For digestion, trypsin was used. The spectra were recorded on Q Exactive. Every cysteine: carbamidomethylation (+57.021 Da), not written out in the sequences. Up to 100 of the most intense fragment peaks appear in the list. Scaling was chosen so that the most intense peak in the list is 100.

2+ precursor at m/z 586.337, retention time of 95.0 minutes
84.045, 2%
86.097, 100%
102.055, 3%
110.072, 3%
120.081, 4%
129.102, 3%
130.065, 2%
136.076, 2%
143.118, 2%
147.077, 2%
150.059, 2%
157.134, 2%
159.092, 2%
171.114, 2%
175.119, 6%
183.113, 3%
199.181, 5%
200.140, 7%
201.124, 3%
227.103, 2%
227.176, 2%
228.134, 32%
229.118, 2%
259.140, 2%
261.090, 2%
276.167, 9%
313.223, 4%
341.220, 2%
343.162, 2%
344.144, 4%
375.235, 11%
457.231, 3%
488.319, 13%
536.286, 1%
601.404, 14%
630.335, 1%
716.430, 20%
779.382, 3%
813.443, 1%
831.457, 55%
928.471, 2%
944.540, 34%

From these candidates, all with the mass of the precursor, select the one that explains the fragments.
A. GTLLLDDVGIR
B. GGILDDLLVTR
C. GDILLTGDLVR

Candidate B: GGILDDLLVTR.

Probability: 99%
Fragment assignments:
* 86.097 = L/I immonium
* 831.457 = y7
* 944.540 = y8
* 228.134 = b3
* 716.430 = y6
* 601.404 = y5
* 488.319 = y4
* 375.235 = y3
* 276.167 = y2
* 200.140 = a3
* 175.119 = y1
* 199.181 = IL-CO internal
* 344.144 = LDD internal
* 313.223 = a4
* 201.124 = VT internal
* 183.113 = VT-H2O internal
* 457.231 = ILDD internal
* 341.220 = b4
* 229.118 = LD internal
* 227.176 = IL internal
* 259.140 = y2-NH3
* 143.118 = GI-CO internal
* 171.114 = GI internal
* 813.443 = y7-H2O